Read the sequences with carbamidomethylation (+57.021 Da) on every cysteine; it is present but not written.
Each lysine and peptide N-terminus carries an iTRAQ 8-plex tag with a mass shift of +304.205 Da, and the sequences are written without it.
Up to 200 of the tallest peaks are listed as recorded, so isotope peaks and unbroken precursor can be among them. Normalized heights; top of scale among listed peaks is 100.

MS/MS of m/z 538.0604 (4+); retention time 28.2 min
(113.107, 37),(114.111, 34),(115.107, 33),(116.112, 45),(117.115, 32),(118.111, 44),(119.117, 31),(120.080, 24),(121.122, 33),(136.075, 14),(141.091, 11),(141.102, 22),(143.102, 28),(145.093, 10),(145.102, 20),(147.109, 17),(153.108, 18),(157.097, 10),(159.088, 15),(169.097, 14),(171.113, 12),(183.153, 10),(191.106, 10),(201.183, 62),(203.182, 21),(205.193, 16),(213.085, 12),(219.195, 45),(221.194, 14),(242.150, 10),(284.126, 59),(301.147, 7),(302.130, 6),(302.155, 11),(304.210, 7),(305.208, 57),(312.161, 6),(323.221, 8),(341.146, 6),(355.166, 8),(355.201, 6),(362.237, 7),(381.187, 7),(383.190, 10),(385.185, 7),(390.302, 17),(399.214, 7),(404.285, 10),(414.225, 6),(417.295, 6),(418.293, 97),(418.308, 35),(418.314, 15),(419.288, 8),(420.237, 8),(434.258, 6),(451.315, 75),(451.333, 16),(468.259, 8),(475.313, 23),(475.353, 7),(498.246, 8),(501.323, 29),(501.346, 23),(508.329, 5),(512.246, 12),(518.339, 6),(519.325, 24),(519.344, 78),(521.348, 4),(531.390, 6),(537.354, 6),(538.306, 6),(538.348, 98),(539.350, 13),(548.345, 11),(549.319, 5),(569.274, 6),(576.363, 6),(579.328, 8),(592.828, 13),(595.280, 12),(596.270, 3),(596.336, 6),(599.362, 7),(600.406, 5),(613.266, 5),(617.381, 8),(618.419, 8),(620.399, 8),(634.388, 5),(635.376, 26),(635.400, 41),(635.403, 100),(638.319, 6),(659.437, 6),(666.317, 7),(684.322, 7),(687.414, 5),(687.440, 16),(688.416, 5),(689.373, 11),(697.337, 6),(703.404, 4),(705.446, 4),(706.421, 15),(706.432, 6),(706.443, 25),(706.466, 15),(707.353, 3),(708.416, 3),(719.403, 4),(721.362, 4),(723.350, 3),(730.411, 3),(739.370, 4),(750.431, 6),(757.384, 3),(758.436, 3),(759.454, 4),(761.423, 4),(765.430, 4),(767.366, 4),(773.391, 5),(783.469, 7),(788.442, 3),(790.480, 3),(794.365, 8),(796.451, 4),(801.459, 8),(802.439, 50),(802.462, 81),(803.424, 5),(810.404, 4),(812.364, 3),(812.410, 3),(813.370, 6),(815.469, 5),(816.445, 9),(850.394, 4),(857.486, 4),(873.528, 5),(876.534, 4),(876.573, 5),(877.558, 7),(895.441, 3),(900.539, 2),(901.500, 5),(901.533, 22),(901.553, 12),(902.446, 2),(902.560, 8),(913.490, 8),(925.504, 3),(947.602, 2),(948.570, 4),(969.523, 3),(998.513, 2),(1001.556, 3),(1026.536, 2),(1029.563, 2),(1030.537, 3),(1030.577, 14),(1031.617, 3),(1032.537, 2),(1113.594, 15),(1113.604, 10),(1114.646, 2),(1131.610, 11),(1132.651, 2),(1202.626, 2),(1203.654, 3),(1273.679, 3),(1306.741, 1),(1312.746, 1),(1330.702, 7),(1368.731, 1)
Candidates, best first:
1) ITPADVETAAGIAPSK: almost certain
PTMs: only the fixed ones
Formula: C81[13C]14H161N23[15N]2O30
Mass error: -5.9 ppm
Backbone bonds with an ion: 12 of 15
Observed mass: 2148.212 Da
Residues whose order the peaks leave open: P3-A4, P14-S15
Explained peaks: 113.107 reporter | 114.111 reporter | 115.107 reporter | 116.112 reporter | 117.115 reporter | 118.111 reporter | 119.117 reporter | 121.122 reporter | 242.150 int. AGI | 284.126 int. PAD | 383.190 int. PADV | 390.302 a_1 | 418.293 b_1 | 451.315 y_1 | 519.344 b_2 | 617.381 y_3-H2O | 635.403 y_3 | 659.437 a_4 | 687.440 b_4 | 688.416 y_4-H2O | 706.443 y_4 | 802.462 b_5 | 857.486 y_15-H2O++ | 876.534 y_6 | 901.533 b_6 | 1030.577 b_7 | 1113.604 b_8-H2O | 1131.610 b_8 | 1273.679 b_10 | 1330.702 b_11

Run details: The sample was taken from Arachis hypogaea. Conditions of this sample: run type: fraction series; material: shell; extract: high-pH reversed-phase peptide fraction; itraq channels: mixed treatment conditions. Digest: trypsin. Spectrometer: TripleTOF 5600.